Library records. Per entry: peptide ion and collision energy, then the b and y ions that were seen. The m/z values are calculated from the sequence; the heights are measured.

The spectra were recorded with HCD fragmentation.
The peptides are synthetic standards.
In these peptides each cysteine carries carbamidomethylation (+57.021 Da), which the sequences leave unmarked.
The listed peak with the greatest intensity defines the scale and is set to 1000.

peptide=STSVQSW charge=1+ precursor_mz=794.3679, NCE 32
```
189.087 : 667 = b2
205.097 : 1000 = y1
276.119 : 633 = b3
292.129 : 467 = y2
375.187 : 467 = b4
420.188 : 500 = y3
```

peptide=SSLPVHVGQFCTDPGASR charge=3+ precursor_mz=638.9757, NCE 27
```
175.071 : 100 = b2
175.119 : 10 = y1
244.135 : 180 = y5(2+)
262.151 : 20 = y2
288.155 : 30 = b3
301.648 : 20 = y6(2+)
390.210 : 50 = y4
432.187 : 40 = y8(2+)
487.262 : 950 = y5
505.722 : 40 = y9(2+)
526.780 : 10 = b10(2+)
602.289 : 130 = y6
606.795 : 10 = b11(2+)
621.336 : 20 = b6
703.337 : 270 = y7
714.832 : 20 = b13(2+)
716.325 : 130 = y13(2+)
720.404 : 30 = b7
765.860 : 20 = y14(2+)
777.425 : 20 = b8
814.386 : 1000 = y15(2+)
863.368 : 140 = y8
870.928 : 150 = y16(2+)
905.484 : 110 = b9
914.444 : 20 = y17(2+)
1010.436 : 60 = y9
1052.552 : 90 = b10
1195.516 : 70 = y11
1212.583 : 10 = b11
1294.584 : 30 = y12
1428.658 : 30 = b13
```

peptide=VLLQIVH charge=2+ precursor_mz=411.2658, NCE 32
```
156.077 : 1000 = y1
213.160 : 430 = b2
255.145 : 650 = y2
305.190 : 40 = y5(2+)
326.244 : 20 = b3
368.229 : 270 = y3
454.302 : 130 = b4
496.288 : 190 = y4
567.386 : 30 = b5
609.372 : 460 = y5
722.456 : 110 = y6
```

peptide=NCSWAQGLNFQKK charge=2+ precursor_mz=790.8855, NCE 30
```
147.113 : 550 = y1
275.081 : 1000 = b2
275.208 : 160 = y2
362.113 : 240 = b3
403.266 : 160 = y3
653.849 : 170 = y11(2+)
664.378 : 180 = y5
733.864 : 170 = y12(2+)
834.483 : 740 = y7
962.542 : 180 = y8
1033.579 : 910 = y9
1219.658 : 460 = y10
1306.690 : 530 = y11
```